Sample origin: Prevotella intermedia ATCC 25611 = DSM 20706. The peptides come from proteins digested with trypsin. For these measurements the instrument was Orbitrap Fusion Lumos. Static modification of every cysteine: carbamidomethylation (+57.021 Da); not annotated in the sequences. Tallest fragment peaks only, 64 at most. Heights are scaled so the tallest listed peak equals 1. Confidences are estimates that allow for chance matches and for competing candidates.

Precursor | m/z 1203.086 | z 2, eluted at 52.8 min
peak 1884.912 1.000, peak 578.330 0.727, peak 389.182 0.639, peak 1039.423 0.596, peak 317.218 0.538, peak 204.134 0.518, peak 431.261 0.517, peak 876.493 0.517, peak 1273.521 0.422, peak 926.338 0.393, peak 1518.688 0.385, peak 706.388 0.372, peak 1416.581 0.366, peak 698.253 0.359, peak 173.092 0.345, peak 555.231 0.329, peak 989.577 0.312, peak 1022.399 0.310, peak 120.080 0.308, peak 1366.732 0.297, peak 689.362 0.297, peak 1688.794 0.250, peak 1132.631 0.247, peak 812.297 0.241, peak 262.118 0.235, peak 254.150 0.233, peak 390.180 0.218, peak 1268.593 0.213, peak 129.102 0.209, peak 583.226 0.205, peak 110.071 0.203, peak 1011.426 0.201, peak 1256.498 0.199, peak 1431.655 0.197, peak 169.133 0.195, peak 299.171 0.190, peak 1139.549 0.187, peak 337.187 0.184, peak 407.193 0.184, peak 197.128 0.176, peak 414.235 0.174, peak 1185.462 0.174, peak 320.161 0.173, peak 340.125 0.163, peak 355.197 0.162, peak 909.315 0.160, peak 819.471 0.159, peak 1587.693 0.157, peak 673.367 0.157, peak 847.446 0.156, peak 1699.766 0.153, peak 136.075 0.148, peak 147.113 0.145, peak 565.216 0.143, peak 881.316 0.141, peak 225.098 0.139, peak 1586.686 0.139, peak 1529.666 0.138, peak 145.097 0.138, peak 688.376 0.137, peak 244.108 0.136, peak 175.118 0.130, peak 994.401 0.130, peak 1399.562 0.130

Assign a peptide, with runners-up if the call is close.
  GWDSHDNNLYAE[Methyl]LGLQFNLGK 90%

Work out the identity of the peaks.
| m/z | ion |
|---|---|
| 110.071 | imm H |
| 120.080 | imm F |
| 129.102 | y1-H2O |
| 136.075 | imm Y |
| 147.113 | y1 |
| 204.134 | y2 |
| 225.098 | internal SH |
| 244.108 | b2 |
| 262.118 | internal FN |
| 299.171 | internal GLQ |
| 317.218 | y3 |
| 340.125 | internal DSH |
| 390.180 | internal QFN |
| 414.235 | y4-NH3 |
| 431.261 | y4 |
| 555.231 | a5 |
| 565.216 | b5-H2O |
| 578.330 | y5 |
| 583.226 | b5 |
| 689.362 | y6-NH3 |
| 698.253 | b6 |
| 706.388 | y6 |
| 812.297 | b7 |
| 819.471 | y7 |
| 876.493 | y8 |
| 909.315 | b8-NH3 |
| 926.338 | b8 |
| 989.577 | y9 |
| 1011.426 | a9 |
| 1022.399 | b9-NH3 |
| 1039.423 | b9 |
| 1132.631 | y10 |
| 1185.462 | b10-NH3 |
| 1256.498 | b11-NH3 |
| 1273.521 | b11 |
| 1366.732 | y12 |
| 1399.562 | b12-NH3 |
| 1416.581 | b12 |
| 1529.666 | b13 |
| 1586.686 | b14 |
| 1587.693 | b14 13C |
| 1699.766 | b15 |

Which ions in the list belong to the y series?
y1, y2, y3, y4, y5, y6, y7, y8, y9, y10 and y12.

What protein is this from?
Cell envelope biogenesis protein OmpA (CTM50_06640, A0A2D3NBJ3), residues 198 to 218 (other genes whose proteins hold it: 4).